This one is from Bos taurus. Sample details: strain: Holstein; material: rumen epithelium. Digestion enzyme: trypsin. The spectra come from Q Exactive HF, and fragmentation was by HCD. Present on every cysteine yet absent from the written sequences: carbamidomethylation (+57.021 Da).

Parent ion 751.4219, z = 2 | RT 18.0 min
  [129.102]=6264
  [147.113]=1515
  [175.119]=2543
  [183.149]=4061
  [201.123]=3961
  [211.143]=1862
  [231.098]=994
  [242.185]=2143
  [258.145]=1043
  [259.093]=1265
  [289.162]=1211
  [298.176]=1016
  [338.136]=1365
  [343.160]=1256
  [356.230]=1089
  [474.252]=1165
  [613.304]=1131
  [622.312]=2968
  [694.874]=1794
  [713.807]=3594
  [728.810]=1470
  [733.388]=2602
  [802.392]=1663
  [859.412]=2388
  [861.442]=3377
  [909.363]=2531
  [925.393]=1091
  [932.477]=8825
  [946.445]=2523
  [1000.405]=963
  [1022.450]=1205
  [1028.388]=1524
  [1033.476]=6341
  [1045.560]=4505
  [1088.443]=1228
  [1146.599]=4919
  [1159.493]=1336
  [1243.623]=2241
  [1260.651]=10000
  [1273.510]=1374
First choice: LKNTLAQNTETLR
Reliability: 99%
Formula: C63H112N20O22; Theoretical neutral mass: 1500.8260 Da; Mass error: +2.2 ppm; Intensity explained: 46%; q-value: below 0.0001; From protein: Desmoplakin (DSP, E1BKT9); Location: 1422-1434; Protein's organism: Bos taurus; Order taken from the database: N8-L12
Peak assignments: 175.119 y1; 231.098 TE internal; 242.185 b2; 356.230 b3; 622.312 y11-NH3^2; 694.874 y12^2; 733.388 y6; 861.442 y7; 932.477 y8; 1045.560 y9; 1146.599 y10; 1243.623 y11-NH3; 1260.651 y11
Further peaks fit a co-eluting peptide: EEPLSSGPEEAAASK/2 at m/z 751.35, with 147.113 y1; 259.093 b2; 802.392 y8; 859.412 y9; 946.445 y10; 1033.476 y11